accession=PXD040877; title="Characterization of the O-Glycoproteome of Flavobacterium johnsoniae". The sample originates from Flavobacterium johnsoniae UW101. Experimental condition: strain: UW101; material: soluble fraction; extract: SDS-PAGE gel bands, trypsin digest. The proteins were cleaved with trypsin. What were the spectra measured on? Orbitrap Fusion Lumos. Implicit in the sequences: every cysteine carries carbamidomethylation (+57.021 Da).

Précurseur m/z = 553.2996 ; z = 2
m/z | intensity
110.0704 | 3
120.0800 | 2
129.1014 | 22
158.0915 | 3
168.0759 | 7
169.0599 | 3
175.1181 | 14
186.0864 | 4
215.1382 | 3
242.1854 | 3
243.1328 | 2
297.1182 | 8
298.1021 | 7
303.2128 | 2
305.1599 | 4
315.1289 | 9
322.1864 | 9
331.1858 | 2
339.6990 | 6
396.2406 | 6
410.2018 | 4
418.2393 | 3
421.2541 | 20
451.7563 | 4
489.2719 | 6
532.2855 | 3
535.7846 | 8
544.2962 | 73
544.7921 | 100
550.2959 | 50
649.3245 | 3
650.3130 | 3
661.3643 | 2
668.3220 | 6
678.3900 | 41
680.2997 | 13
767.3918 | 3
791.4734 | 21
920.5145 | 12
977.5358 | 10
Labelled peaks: y1 +R at 175.1181, y2 +F at 322.1864, y3 +V at 421.2541, y4 +E at 550.2959, y5 +K at 678.3900, y5 2+ at 339.6990, y6 +L at 791.4734, y6 2+ at 396.2406, y7 +E at 920.5145, y8 +G at 977.5358, y8 2+ at 489.2719, b2 +QG at 186.0864, b3 +E at 315.1289, y2-NH3 at 305.1599, y4-H2O at 532.2855, y5-NH3 at 661.3643, y5-NH3 2+ at 331.1858, y7-H2O 2+ at 451.7563, b2-H2O at 168.0759, b2-NH3 at 169.0599, b3-H2O at 297.1182, b3-NH3 at 298.1021, b4-H2O at 410.2018, b6-NH3 at 668.3220, b7-NH3 at 767.3918, a2 at 158.0915, precursor-H2O 2+ at 544.2962, precursor-NH3 2+ at 544.7921, int(EL-CO) at 215.1382, int(LK) at 242.1854, int(EL) at 243.1328, F immonium at 120.0800
Call: QGELKEVFR
Confidence in the match: 99%
Competing matches: none in contention
PTMs: none
Chemical formula: C49H80N14O15
Mass error: -7.3 ppm
Intensity explained: 89%
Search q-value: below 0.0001
From protein: Nicotinamide phosphoribosyltransferase (Fjoh_0745, A5FLZ1)
Species: Flavobacterium johnsoniae
Measured neutral mass: 1104.585 Da